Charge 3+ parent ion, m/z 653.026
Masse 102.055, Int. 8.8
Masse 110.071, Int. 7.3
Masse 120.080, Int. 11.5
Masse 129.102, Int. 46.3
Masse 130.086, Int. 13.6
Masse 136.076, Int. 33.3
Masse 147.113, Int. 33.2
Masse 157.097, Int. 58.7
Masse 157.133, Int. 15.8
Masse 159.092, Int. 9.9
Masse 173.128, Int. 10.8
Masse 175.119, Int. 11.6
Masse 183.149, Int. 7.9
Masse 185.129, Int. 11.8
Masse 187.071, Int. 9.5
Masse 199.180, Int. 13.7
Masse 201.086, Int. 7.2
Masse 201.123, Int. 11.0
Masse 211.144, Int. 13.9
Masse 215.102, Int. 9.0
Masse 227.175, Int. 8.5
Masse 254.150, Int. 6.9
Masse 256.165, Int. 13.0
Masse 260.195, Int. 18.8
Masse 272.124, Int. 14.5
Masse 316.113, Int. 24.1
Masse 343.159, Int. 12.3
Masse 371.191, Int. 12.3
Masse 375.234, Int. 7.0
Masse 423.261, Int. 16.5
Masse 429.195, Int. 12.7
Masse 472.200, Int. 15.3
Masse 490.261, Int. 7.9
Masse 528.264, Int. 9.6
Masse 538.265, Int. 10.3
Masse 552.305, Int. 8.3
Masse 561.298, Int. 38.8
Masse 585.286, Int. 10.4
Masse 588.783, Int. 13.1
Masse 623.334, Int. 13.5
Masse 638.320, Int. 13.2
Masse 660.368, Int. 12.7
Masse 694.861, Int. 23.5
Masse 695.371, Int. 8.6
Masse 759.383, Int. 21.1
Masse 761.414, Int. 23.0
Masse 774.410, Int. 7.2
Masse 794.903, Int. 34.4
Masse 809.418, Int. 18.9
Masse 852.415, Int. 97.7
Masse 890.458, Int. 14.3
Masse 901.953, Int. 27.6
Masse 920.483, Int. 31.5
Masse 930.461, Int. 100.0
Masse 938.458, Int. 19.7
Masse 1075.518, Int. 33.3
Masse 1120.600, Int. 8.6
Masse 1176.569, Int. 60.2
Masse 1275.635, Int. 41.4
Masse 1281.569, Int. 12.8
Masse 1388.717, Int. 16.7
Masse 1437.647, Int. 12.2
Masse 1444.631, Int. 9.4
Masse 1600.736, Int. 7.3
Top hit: LLTASQVSGPIETVADSIR
Estimated probability: 90%
Modifications: none
Intensity explained: 11%
Backbone bonds with an ion: 8 of 18
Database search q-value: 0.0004
Fragment ions: y1 175.119, y3 375.234, y4 490.261, y5 561.298, y6 660.368, y7 761.414, y8 890.458, b2 227.175, a2 199.180, imm. E 102.055
Looks chimeric with: VGVDAEIVTHEWAEYLK/3 at m/z 653.67, with y1 147.113, b2 157.097, b3 256.165, y2 260.195, b4 371.191, y3 423.261, y4 552.305, y6 809.418, y7 938.458, y8 1075.518, y9 1176.569, y10 1275.635, y11 1388.717

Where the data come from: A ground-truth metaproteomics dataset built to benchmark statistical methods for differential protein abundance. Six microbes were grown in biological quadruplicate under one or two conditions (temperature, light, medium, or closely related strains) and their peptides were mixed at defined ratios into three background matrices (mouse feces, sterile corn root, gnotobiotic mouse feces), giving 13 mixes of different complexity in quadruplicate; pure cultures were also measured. The peptides result from digestion with trypsin. Instrument: Orbitrap Exploris 480 (fragmentation by HCD).